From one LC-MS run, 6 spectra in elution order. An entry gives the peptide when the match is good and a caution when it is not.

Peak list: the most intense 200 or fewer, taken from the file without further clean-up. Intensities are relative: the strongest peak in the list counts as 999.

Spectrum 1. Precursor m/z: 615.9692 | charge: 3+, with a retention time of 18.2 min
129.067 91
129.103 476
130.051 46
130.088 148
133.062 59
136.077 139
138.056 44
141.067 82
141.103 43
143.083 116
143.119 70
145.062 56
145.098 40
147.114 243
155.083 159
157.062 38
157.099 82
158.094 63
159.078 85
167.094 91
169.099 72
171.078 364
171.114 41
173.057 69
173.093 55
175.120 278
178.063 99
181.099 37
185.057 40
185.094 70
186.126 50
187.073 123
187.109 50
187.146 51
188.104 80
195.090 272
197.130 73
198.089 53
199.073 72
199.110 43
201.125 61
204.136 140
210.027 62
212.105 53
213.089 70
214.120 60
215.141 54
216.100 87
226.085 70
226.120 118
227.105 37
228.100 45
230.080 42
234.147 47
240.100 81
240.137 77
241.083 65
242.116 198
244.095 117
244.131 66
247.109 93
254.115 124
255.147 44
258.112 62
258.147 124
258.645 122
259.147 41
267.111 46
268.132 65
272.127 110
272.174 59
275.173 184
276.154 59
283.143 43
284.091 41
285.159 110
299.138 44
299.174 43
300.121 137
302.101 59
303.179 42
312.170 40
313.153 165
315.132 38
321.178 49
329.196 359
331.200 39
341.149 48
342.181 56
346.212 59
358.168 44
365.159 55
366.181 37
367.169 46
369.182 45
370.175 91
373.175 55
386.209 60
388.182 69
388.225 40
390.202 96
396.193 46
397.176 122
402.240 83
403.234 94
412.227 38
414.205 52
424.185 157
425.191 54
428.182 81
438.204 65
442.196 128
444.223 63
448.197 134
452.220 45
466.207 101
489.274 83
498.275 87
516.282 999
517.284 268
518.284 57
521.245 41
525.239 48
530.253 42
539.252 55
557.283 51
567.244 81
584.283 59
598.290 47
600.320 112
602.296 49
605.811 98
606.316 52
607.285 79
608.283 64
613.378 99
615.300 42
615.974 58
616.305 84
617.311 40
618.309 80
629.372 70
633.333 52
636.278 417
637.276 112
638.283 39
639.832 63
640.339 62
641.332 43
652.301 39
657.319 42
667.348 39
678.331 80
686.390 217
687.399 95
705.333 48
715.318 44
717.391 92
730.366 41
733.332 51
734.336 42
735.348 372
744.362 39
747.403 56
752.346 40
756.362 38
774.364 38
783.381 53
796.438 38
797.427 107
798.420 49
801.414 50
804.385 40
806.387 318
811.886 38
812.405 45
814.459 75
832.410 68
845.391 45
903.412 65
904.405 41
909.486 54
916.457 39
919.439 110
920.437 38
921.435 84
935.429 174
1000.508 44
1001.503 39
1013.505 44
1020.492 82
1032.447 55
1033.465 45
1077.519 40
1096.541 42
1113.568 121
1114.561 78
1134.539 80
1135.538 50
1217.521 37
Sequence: GHP(+15.99)GTP(+15.99)GPP(+15.99)GEQGLP(+15.99)GAAGK (fair, 70%)
Matched peaks: 129.103 y1-H2O, 130.088 y1-NH3, 147.114 y1, 167.094 a2, 186.126 y2-H2O, 187.109 y2-NH3, 195.090 b2, 204.136 y2, 242.116 int. P(+15.99)GA, 254.115 int. P(+15.99)GT-H2O, 258.147 y3-NH3, 258.645 y6^2, 259.147 y6^2+i, 268.132 int. P(+15.99)GP, 272.127 int. P(+15.99)GT, 275.173 y3, 299.174 int. QGL, 300.121 int. P(+15.99)GE, 313.153 int. P(+15.99)GAA, 315.132 int. GEQ, 346.212 y4, 358.168 b8-H2O^2, 365.159 b4, 367.169 b8^2, 369.182 int. TP(+15.99)GP, 370.175 int. P(+15.99)GAAG, 386.209 y5-NH3, 397.176 int. PP(+15.99)GE, 403.234 y5, 412.227 int. QGLP(+15.99), 428.182 int. P(+15.99)GEQ, 438.204 int. P(+15.99)GPP(+15.99)G, 442.196 int. P(+15.99)GTP(+15.99)G, 448.197 b5-H2O, 466.207 b5, 516.282 y6, 517.284 y6+i, 518.284 y6+2i, 525.239 int. PP(+15.99)GEQ, 539.252 int. P(+15.99)GTP(+15.99)GP, 557.283 y12^2, 567.244 int. P(+15.99)GPP(+15.99)GE, 598.290 int. P(+15.99)GEQGL, 605.811 y13^2, 606.316 y13^2+i, 608.283 a7, 629.372 y7, 636.278 b7, 637.276 b7+i, 638.283 b7+2i, 686.390 y8, 687.399 y8+i, 715.318 b8-H2O, 733.332 b8, 734.336 b8+i, 797.427 y9-NH3, 814.459 y9, 903.412 b10, 1000.508 y11, 1001.503 y11+i, 1032.447 b11, 1096.541 y12-NH3, 1113.568 y12, 1217.521 b13

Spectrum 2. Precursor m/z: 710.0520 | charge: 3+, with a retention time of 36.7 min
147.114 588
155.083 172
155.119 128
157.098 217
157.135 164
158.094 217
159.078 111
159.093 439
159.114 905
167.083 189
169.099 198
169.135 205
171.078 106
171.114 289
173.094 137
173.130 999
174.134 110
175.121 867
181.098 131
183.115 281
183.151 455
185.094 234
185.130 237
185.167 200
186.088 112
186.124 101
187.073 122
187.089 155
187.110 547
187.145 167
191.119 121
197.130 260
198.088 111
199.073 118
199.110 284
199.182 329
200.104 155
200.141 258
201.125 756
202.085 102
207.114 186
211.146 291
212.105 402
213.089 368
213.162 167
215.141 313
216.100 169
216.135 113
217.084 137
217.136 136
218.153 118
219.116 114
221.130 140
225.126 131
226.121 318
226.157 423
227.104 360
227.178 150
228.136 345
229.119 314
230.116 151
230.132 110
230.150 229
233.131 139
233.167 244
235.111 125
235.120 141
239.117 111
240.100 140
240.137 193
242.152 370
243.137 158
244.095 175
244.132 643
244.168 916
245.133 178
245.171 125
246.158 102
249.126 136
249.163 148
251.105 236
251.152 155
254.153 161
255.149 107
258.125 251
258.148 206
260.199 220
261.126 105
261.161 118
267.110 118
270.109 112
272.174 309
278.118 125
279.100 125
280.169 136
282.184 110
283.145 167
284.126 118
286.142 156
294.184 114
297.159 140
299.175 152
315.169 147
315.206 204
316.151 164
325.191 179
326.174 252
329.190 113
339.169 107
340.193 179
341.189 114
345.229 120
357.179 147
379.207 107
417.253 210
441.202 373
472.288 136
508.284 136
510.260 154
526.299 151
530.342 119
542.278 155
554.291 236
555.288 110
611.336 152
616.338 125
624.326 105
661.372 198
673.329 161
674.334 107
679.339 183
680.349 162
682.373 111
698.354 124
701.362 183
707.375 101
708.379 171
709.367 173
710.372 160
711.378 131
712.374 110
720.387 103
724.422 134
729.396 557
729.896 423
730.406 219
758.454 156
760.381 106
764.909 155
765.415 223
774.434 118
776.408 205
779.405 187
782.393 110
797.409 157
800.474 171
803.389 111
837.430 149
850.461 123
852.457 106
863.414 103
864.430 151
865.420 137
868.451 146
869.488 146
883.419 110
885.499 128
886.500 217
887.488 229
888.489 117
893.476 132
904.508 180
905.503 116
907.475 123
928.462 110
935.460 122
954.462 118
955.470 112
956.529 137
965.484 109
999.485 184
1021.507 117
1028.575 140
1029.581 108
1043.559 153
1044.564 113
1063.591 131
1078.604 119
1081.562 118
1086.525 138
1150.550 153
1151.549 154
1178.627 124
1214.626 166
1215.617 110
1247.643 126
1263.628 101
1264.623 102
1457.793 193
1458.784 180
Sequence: SVGVAWAPLDDLKDMASKPK (firm, 99%)
PTMs: none
Formula: C95H154N24O29S
Cleavages seen: 13 of 19
Order not shown by the fragments: S1-V2, A5-W6, P8-L9, D10-L12, S17-K18
Matched peaks: 147.114 y1, 159.093 immonium W, 159.114 a2, 169.099 b2-H2O, 187.110 b2, 216.135 a3, 226.121 b3-H2O, 226.157 y2-H2O, 228.136 int. GVA, 230.150 y4^2, 244.132 b3, 244.168 y2, 245.133 b3+i, 245.171 y2+i, 282.184 int. APL, 325.191 b4-H2O, 326.174 int. PLD, 441.202 int. PLDD, 530.342 y5, 554.291 int. PLDDL, 624.326 y11^2, 661.372 y6, 720.387 y13-H2O^2, 729.396 y13^2, 729.896 y13^2+i, 764.909 y14^2, 765.415 y14^2+i, 776.408 y7, 886.500 y8-H2O, 887.488 y8-NH3, 888.489 y8-NH3+i, 893.476 y16^2, 904.508 y8, 1247.643 y11, 1457.793 y13, 1458.784 y13+i

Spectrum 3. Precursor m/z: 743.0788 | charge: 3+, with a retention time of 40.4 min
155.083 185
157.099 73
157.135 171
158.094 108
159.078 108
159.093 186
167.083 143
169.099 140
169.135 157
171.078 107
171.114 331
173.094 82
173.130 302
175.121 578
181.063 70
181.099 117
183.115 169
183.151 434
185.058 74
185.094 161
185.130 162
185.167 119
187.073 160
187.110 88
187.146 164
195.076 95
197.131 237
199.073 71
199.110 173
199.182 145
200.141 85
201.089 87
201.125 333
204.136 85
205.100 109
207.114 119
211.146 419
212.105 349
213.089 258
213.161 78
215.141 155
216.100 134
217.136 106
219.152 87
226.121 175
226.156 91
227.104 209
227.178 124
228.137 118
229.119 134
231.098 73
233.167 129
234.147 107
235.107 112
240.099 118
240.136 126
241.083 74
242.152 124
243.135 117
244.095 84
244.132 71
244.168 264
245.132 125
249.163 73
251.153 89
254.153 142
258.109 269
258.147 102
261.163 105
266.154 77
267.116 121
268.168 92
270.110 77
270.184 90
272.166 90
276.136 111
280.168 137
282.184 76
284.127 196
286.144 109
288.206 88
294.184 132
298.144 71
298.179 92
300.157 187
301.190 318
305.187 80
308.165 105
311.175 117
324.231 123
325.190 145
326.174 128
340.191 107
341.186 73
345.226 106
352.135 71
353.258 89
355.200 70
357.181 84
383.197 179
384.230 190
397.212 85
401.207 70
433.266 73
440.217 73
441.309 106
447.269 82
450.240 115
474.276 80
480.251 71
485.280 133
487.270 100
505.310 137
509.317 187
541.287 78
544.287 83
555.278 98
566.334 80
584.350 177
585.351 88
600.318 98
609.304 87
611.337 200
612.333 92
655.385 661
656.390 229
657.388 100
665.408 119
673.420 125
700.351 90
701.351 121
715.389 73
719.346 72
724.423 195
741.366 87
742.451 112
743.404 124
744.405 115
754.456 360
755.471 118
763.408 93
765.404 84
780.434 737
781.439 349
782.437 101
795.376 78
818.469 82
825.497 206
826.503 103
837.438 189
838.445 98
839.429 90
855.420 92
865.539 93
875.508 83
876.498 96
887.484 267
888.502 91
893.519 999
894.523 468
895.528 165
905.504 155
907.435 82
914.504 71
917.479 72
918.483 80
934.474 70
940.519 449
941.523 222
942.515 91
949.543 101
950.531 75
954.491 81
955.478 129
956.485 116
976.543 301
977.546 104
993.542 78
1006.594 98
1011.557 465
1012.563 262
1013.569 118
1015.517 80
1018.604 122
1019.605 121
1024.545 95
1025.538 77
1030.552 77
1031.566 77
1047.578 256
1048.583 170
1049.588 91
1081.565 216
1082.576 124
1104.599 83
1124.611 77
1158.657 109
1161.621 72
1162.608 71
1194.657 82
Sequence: unidentified

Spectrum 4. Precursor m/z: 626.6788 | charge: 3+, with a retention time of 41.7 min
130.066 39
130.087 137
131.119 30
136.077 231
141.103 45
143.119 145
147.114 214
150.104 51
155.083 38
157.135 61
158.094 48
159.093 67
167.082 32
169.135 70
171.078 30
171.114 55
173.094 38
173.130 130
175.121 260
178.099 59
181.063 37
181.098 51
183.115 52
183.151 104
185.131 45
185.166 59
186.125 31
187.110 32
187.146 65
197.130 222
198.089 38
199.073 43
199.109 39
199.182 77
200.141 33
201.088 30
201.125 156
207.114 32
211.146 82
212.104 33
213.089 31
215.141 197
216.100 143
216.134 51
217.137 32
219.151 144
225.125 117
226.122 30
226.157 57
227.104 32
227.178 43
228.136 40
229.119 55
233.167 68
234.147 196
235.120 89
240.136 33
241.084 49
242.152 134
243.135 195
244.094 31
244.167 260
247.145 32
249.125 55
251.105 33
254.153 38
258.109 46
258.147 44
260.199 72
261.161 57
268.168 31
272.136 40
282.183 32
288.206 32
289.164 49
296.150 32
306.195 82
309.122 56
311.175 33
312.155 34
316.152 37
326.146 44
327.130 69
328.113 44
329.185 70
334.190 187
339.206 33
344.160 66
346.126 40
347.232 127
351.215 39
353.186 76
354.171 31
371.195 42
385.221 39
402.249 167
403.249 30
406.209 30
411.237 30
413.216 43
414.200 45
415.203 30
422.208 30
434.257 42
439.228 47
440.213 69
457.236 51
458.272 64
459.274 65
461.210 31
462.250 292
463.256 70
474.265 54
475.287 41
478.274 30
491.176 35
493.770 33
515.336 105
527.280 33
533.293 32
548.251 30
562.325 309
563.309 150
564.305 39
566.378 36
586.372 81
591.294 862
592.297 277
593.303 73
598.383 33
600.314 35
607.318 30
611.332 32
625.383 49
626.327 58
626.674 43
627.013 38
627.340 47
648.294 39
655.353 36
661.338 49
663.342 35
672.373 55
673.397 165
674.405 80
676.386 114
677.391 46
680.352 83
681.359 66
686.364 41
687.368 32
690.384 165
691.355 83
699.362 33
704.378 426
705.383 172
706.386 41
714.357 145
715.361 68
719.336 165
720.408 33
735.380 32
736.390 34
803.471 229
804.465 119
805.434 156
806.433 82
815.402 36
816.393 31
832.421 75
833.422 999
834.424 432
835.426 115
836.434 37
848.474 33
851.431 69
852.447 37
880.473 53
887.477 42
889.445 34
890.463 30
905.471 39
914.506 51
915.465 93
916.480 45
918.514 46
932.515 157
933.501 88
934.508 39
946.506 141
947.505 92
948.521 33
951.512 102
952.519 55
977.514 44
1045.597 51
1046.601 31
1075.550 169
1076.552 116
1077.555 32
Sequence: no reliable match

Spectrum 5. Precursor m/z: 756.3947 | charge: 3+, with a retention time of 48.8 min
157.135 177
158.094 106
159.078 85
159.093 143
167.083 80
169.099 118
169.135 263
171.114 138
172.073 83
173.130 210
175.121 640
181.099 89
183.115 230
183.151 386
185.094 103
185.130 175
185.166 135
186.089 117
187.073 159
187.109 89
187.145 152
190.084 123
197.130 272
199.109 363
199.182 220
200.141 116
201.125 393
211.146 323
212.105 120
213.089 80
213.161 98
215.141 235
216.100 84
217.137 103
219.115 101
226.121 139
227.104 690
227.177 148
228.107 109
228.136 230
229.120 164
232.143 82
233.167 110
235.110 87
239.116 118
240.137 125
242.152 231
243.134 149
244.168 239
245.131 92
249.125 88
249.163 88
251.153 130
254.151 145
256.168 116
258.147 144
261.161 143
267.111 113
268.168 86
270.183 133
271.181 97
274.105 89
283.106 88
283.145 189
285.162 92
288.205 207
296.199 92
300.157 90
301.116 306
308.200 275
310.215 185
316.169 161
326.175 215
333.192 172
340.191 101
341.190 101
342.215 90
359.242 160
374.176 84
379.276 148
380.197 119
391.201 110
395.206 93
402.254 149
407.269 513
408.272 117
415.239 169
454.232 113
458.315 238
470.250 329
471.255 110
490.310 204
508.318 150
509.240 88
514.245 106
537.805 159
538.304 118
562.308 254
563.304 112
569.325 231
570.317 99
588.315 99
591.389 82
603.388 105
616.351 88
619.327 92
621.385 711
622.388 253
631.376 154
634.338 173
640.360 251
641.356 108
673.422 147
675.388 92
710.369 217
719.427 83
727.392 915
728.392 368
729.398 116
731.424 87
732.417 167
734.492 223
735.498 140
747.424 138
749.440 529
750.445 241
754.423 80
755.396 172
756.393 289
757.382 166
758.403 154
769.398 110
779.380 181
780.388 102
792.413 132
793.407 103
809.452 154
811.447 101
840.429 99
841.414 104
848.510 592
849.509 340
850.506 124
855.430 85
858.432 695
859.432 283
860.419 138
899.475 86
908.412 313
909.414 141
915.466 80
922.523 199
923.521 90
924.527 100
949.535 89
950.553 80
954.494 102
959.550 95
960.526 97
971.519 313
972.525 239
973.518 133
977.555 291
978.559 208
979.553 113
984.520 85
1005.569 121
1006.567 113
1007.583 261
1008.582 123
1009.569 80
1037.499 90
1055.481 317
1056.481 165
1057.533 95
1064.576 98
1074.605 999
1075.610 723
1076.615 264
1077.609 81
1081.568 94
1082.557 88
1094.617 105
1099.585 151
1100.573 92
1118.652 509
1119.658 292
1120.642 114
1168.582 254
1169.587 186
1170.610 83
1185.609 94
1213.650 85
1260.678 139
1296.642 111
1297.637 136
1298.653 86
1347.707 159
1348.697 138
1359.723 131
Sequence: N(+0.98)GQVELHEFLQLMSAVHTGR (firm, 98%)
PTMs: deamidation on N1
Formula: C98H155N29O31S
Cleavages seen: 14 of 19
From protein: Glycerol-3-phosphate dehydrogenase, mitochondrial (Gpd2, P35571)
Order not shown by the fragments: N1-Q3, V4-H7
Matched peaks: 158.094 y1-NH3, 175.121 y1, 232.143 y2, 240.137 int. SAV-H2O, 258.147 int. SAV, 283.106 b3-H2O, 285.162 y5^2, 301.116 b3, 316.169 y3-NH3, 333.192 y3, 380.197 int. ELH, 395.206 int. SAVH, 470.250 y4, 471.255 y4+i, 509.240 int. ELHE, 569.325 y5, 640.360 y6, 710.369 y7-NH3, 727.392 y7, 728.392 y7+i, 729.398 y7+2i, 779.380 b7, 780.388 b7+i, 840.429 y8-H2O, 841.414 y8-NH3, 858.432 y8, 859.432 y8+i, 908.412 b8, 909.414 b8+i, 954.494 y9-NH3, 971.519 y9, 972.525 y9+i, 1037.499 b9-H2O, 1055.481 b9, 1056.481 b9+i, 1081.568 y10-H2O, 1082.557 y10-NH3, 1099.585 y10, 1168.582 b10, 1169.587 b10+i, 1296.642 b11, 1297.637 b11+i, 1359.723 y12

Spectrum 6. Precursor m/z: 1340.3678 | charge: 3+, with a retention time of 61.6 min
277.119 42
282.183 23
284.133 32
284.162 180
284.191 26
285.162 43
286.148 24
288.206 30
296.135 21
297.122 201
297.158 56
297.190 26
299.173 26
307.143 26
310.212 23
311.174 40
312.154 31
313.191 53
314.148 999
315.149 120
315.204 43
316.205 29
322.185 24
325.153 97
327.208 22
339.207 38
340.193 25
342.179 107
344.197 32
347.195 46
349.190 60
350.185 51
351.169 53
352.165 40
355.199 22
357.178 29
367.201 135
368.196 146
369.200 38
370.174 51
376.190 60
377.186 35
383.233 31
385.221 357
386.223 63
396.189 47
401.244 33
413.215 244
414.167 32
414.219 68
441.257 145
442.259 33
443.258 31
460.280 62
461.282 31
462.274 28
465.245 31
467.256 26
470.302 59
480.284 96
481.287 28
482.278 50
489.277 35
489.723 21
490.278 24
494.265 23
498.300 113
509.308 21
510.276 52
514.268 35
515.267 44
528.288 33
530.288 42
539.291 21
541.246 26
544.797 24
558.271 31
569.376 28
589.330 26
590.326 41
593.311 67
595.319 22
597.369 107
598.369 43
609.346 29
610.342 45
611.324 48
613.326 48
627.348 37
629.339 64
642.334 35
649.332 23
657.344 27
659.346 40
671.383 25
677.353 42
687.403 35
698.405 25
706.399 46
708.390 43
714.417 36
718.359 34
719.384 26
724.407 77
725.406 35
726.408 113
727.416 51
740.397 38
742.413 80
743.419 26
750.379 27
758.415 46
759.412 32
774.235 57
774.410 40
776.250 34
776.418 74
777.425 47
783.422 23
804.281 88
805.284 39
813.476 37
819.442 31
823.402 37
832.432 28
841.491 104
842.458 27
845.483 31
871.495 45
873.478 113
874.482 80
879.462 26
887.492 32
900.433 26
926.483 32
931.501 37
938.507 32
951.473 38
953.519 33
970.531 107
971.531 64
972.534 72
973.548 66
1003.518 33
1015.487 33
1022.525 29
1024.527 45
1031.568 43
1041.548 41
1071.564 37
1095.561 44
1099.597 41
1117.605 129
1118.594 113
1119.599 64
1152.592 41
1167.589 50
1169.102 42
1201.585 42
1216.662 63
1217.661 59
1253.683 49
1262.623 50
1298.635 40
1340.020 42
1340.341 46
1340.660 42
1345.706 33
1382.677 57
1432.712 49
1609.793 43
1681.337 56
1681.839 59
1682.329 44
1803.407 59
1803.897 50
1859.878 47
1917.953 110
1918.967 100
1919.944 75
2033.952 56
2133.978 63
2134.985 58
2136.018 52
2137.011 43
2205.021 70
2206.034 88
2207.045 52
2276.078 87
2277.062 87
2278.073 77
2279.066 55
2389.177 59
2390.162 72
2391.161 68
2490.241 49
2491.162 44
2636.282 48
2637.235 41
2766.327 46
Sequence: AQNVPFPVSTLVEFVIAATDCTGQEVTDPAKCNLLAEK (good, 90%)
PTMs: none
Formula: C177H284N44O58S2
Cleavages seen: 12 of 37
From protein: Alpha-2-HS-glycoprotein (Ahsg, P24090)
Order not shown by the fragments: A1-N3, P7-T10, L11-V12, E13-F14, V15-A18, T19-D20, C21-C32, N33-L34, A36-K38
Matched peaks: 284.162 int. PVS, 286.148 a3, 296.135 b3-H2O, 297.122 b3-NH3, 311.174 int. NVP, 314.148 b3, 315.149 b3+i, 342.179 int. QNV, 344.197 int. VPF, 347.195 y3, 357.178 int. QEV, 376.190 int. VEF, 385.221 a4, 386.223 a4+i, 396.189 b4-NH3, 401.244 int. VSTL, 413.215 b4, 414.219 b4+i, 460.280 y4, 461.282 y4+i, 482.278 a5, 489.277 int. LVEF, 498.300 int. PVSTL, 510.276 b5, 528.288 int. PFPVS, 597.369 int. PVSTLV, 598.369 int. PVSTLV+i, 629.339 int. PFPVST, 657.344 b6, 687.403 y6, 951.473 y18-H2O^2, 972.534 y9-NH3, 1024.527 b10-NH3, 1041.548 b10, 1253.683 b12, 1919.944 y18, 2136.018 y20, 2137.011 y20+i, 2490.241 y24, 2766.327 y26

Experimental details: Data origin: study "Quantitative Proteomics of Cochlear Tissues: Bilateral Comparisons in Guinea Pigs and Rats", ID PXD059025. Organisms in this study: Rattus norvegicus and Cavia porcellus. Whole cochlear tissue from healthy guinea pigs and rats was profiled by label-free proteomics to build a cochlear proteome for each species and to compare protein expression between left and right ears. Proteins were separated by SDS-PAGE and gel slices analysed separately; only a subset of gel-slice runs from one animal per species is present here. Conditions of this sample: run type: fraction series; material: cochlea (whole tissue); health: healthy; extract: SDS-PAGE in-gel trypsin digest; fraction: gel slice 4. Protein cleavage by trypsin. Instrument used: Q Exactive. Fragmentation used: HCD.